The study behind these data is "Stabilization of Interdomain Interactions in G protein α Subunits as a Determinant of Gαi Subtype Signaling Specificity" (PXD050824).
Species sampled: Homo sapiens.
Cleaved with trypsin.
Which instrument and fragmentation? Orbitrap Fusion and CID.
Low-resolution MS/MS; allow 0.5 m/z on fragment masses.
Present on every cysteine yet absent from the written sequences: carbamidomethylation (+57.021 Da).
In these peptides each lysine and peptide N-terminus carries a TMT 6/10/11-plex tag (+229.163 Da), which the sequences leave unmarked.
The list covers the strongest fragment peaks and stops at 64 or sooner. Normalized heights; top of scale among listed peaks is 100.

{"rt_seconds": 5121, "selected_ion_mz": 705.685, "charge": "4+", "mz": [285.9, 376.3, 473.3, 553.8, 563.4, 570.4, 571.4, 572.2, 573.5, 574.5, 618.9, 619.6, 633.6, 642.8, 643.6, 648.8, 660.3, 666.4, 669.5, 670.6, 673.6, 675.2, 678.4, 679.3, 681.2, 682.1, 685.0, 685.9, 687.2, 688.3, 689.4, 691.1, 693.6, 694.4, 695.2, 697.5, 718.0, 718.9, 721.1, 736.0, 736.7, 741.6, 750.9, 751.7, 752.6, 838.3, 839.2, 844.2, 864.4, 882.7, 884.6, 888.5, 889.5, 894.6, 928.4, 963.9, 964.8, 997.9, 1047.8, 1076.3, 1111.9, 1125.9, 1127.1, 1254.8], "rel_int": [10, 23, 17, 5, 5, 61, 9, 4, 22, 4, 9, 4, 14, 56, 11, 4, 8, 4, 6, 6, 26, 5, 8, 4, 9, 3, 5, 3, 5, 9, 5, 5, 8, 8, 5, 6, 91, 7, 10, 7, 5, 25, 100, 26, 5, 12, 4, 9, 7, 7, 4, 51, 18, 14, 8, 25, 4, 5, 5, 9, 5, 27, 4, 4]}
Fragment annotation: [(376.3, "y1"), (473.3, "y2"), (570.4, "y3"), (285.9, "y3 2+"), (669.5, "y4"), (894.6, "y6"), (838.3, "y12 2+"), (678.4, "y13 3+"), (721.1, "y14 3+"), (660.3, "b4"), (573.5, "b6 2+"), (844.2, "b9 2+"), (928.4, "b11 2+"), (963.9, "b12 2+"), (642.8, "b12 3+"), (1076.3, "b14 2+"), (718.0, "b14 3+"), (1125.9, "b15 2+"), (750.9, "b15 3+"), (571.4, "y3 isotope")]
Potential peptides:
  STLEQKPSKPAAPQVPPK (0.99)
PTMs: only the fixed ones
Chemical formula: C117[13C]16H223N27[15N]4O34
Share of listed intensity explained: 59%
Bonds covered: 10 of 17
Protein match: CD2-associated protein (CD2AP, Q9Y5K6)
Protein positions: 373-390
Order taken from the database: S1-E4, P7-K9, P10-A11, P13-Q14